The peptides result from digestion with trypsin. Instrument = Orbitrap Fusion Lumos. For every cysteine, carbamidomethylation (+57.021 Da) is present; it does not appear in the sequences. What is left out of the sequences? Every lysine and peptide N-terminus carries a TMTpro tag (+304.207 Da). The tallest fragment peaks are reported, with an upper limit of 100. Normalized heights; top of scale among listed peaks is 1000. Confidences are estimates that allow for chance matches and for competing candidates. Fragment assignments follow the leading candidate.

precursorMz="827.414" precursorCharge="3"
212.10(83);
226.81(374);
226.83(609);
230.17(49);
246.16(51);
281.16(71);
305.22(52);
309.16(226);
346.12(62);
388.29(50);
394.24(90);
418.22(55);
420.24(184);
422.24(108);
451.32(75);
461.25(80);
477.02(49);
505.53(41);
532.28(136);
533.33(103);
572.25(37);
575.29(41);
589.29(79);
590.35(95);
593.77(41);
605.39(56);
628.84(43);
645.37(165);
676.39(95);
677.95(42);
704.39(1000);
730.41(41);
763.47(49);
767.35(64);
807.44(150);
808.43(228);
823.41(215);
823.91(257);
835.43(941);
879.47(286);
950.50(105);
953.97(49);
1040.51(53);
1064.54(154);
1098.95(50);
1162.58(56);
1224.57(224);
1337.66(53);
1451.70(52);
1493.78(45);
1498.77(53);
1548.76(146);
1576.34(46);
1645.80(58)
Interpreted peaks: y(2) +AR at 246.16 | y(4) +SQ at 461.25 | y(5) +A at 532.28 | y(6) +L at 645.37 | y(7) +Y at 808.43 | y(8) +A at 879.47 | y(9) +A at 950.50 | y(10) +N at 1064.54 | y(11) +C at 1224.57 | y(12) +I at 1337.66 | y(13) +N at 1451.70 | y(14) +P at 1548.76 | y(15) +P at 1645.80 | y(15)²⁺ at 823.41 | b(1) +D at 420.24 | b(2) +L at 533.33 | b(3) +G at 590.35 | b(4) +N at 704.39 | b(5) +M at 835.43 | a(4) at 676.39 | a(5) at 807.44 | int. PN at 212.10 | int. PPN at 309.16 | int. CNA at 346.12 | int. PPNI at 422.24 | intact tag at 305.22 | y(15)²⁺ 13C at 823.91
First choice: DLGNMPPNICNAAYLASQAR
Estimated confidence: 99%
Modifications: only the fixed ones
Share of listed intensity explained: 70%
Bonds covered: 17 of 19
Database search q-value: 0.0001